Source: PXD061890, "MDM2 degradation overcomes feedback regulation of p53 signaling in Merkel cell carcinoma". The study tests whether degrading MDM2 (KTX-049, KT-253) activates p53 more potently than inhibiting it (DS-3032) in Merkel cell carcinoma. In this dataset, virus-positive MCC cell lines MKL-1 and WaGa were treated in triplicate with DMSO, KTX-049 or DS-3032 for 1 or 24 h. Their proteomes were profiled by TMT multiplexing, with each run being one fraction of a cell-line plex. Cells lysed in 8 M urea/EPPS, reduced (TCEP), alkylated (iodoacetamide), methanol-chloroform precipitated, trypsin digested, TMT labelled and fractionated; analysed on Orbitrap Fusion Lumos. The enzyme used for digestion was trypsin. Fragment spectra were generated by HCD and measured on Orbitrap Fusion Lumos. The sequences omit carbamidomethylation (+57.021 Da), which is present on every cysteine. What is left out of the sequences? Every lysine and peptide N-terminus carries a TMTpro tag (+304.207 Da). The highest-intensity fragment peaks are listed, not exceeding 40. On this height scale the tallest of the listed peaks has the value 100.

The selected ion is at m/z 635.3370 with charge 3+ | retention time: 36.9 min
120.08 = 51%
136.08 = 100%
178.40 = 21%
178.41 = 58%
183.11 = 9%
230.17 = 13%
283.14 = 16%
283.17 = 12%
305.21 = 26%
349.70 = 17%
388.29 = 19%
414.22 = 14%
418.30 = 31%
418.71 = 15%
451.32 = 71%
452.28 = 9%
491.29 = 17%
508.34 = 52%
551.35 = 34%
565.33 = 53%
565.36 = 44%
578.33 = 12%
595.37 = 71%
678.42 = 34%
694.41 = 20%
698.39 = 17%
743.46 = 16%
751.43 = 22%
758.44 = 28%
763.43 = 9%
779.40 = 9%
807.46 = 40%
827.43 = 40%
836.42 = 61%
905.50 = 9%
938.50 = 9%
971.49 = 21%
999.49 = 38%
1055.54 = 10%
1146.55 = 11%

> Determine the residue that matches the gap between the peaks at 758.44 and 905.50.
That is a gap of 147.06, so it matches phenylalanine (F) (residue mass 147.07).

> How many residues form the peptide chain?
It has 11 residues.

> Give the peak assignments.
- y1, 451.32
- y2, 508.34
- y3, 595.37
- y4, 758.44
- y5, 905.50
- b1, 491.29
- b2, 578.33
- b4, 779.40
- b5, 836.42
- b6, 999.49
- b7, 1146.55
- a6, 971.49
- immonium F, 120.08
- immonium Y, 136.08
- tag ion, 305.21

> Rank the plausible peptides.
WSSNGYFYSGK
Confidence: 90%

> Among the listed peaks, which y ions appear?
y1, y2, y3, y4 and y5.

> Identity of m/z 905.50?
The ion at m/z 905.50 is y5, corresponding to the last 5 residues (FYSGK), charge 1+.

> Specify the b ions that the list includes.
b1, b2, b4, b5, b6 and b7.